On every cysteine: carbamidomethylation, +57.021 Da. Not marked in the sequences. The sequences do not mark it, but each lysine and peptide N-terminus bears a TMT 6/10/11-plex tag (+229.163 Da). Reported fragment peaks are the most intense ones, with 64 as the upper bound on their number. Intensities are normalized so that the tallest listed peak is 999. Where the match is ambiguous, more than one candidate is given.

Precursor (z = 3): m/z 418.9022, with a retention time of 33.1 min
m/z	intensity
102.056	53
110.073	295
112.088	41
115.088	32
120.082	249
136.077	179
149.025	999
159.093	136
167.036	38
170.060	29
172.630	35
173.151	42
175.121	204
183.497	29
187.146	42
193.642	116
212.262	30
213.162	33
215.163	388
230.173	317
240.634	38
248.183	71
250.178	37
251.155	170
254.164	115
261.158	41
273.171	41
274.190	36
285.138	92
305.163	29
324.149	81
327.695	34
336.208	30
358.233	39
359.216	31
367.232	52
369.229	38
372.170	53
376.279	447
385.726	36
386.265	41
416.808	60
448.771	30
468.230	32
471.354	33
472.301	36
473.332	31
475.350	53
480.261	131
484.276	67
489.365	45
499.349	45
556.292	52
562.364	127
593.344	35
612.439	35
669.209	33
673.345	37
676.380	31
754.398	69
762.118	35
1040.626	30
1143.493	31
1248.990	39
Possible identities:
1. RDPTAYFR 0.95
Monoisotopic mass: 1253.6720 Da
Error: +10.2 ppm
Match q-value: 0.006
Protein: Isoform 2 of Transmembrane protein 254 (Tmem254, P0DN89-2)
Position in protein: 10-17
Neutral mass: 1253.685 Da
Marked peaks: {"y1": 175.121, "y4": 556.292, "y6": 754.398, "b1^2": 193.642, "b2^2": 251.155, "b5^2": 385.726, "y2-NH3": 305.163, "y3-NH3": 468.230, "b2-NH3": 484.276, "immonium R-NH3": 112.088, "immonium F": 120.082, "immonium Y": 136.077, "whole tag": 230.173}

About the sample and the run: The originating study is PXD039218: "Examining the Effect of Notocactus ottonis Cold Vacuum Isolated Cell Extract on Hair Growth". Cleaved with trypsin. Instrument: Q Exactive (fragmentation by HCD).